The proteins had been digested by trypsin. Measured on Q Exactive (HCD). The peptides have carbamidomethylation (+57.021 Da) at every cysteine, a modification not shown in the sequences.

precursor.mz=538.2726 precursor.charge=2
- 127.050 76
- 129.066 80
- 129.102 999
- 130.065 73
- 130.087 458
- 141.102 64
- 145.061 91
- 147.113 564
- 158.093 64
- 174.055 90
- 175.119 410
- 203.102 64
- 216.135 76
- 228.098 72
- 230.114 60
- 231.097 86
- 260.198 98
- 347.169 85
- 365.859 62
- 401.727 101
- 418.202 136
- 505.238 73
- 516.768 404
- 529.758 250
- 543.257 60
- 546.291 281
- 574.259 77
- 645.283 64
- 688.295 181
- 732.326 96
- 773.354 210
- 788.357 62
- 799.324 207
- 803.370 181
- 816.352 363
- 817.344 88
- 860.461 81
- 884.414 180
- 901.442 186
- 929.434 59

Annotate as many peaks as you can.
129.102,y1-H2O
130.087,y1-NH3
145.061,b1
147.113,y1
260.198,y2
401.727,y6²⁺
529.758,prec-NH3²⁺
543.257,int(EREQ)
688.295,b5
788.357,a6
799.324,b6-NH3
816.352,b6
901.442,a7
929.434,b7

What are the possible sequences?
(+43.01)-TEEREQIK
P(correct): 90%
Alternatives: none

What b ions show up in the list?
b1, b5, b6 and b7.